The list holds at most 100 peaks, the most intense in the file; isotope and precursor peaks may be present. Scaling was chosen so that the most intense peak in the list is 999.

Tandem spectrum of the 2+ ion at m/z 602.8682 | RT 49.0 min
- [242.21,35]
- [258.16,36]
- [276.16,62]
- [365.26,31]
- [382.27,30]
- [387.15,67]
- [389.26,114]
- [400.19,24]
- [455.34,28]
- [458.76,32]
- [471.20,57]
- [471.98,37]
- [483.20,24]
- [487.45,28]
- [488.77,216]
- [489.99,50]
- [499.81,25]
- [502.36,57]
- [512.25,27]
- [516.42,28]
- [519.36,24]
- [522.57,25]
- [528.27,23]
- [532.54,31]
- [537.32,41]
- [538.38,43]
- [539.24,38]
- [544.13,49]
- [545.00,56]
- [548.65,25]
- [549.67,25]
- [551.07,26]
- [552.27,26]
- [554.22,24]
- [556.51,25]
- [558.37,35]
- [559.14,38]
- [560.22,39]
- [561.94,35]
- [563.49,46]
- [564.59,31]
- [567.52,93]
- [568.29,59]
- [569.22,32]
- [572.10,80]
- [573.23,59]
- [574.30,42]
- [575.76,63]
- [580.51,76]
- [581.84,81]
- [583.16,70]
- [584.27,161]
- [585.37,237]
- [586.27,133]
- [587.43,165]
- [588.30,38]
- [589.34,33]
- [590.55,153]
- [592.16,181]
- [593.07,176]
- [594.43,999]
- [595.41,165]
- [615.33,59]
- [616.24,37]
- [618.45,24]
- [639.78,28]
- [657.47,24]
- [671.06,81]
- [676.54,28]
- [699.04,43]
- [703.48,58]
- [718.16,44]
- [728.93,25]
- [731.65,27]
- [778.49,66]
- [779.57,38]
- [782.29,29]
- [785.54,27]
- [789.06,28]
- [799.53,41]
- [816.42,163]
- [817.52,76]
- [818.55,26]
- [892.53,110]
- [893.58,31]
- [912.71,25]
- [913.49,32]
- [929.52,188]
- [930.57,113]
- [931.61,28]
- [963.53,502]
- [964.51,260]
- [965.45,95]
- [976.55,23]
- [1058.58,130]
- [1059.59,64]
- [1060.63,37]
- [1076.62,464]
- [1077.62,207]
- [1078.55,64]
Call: KIANYLLIEK
Estimated confidence: near certain, 99%
Mods: none; Molecular formula: C57H97N13O15; Calculated monoisotopic mass: 1203.7227 Da; Precursor mass error: -0.7 ppm; Backbone bonds with an ion: 9 of 9; Neutral mass: 1203.722 Da
Annotation: 963.53: y8; 1076.62: y9; 964.51: y8 iso1; 1077.62: y9 iso1; 929.52: b8; 816.42: b7; 1058.58: b9; 389.26: y3; 930.57: b8 iso1; 892.53: y7; 817.52: b7 iso1; 778.49: y6; 276.16: y2; 615.33: y5; 703.48: b6; 502.36: y4; 799.53: b7-NH3; 779.57: y6 iso1; 258.16: y2-H2O; 242.21: b2; 893.58: y7 iso1

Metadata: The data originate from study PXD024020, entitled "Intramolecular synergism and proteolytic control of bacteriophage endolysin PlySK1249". Organisms in this study: Streptococcus agalactiae FSL S3-026 and Streptococcus dysgalactiae subsp. equisimilis SK1249. Peptidoglycan digests were filtered (5 kDa) and C18-desalted; gel bands and FASP-digested fractions were trypsin-digested. Nano-LC C18 reversed phase, data-dependent HCD on Q Exactive Plus or Orbitrap Fusion. The sample was digested using trypsin. Expect fragment mass errors of up to 0.5 m/z.